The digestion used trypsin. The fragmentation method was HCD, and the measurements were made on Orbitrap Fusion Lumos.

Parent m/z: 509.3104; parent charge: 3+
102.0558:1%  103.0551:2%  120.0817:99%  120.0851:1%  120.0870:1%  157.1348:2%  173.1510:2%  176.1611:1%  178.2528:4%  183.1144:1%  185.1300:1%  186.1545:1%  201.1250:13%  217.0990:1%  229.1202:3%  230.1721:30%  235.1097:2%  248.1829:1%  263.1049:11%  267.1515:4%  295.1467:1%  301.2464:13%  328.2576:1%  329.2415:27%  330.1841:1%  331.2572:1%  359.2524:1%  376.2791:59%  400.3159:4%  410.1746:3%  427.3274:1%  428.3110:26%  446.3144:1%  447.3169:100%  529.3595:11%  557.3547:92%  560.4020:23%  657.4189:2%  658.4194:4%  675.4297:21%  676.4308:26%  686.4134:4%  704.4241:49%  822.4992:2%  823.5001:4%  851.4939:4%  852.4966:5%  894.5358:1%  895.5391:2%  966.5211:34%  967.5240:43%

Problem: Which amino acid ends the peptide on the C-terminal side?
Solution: Lysine, i.e. K.

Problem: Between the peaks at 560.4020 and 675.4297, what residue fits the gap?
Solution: A gap of 115.0277 fits aspartate (D), residue mass 115.0269.

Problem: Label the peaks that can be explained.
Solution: {"376.28": "y1+", "447.32": "y2+", "560.40": "y3+", "675.43": "y4+", "822.50": "y5+", "329.24": "b1+", "428.31": "b2+", "557.35": "b3+", "704.42": "b4+", "851.49": "b5+", "966.52": "b6+", "359.25": "y1-NH3+", "657.42": "y4-H2O+", "686.41": "b4-H2O+", "301.25": "a1+", "400.32": "a2+", "529.36": "a3+", "676.43": "a4+", "823.50": "a5+", "157.13": "int. LA-CO", "185.13": "int. LA", "201.13": "int. VE-CO", "229.12": "int. VE", "235.11": "int. FD-CO", "263.10": "int. FD", "267.15": "int. FF-CO", "295.15": "int. FF", "410.17": "int. FFD", "102.06": "immonium E", "120.08": "immonium F", "230.17": "cleaved tag"}

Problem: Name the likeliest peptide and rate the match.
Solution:
  (+229.16)-VVEFFDLAK(+229.16), probability 99%

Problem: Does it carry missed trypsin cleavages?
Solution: None.

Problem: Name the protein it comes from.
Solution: Major membrane immunogen, membrane-anchored lipoprotein (Dhaf_1503, B8FP30), residues 275 to 283.

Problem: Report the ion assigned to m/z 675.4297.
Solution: That's y4+ at m/z 675.4297, in other words the last 4 residues (DLAK), charge 1+.

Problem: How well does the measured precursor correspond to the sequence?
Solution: The calculated m/z comes out at 509.3059, for an error of +8.9 ppm.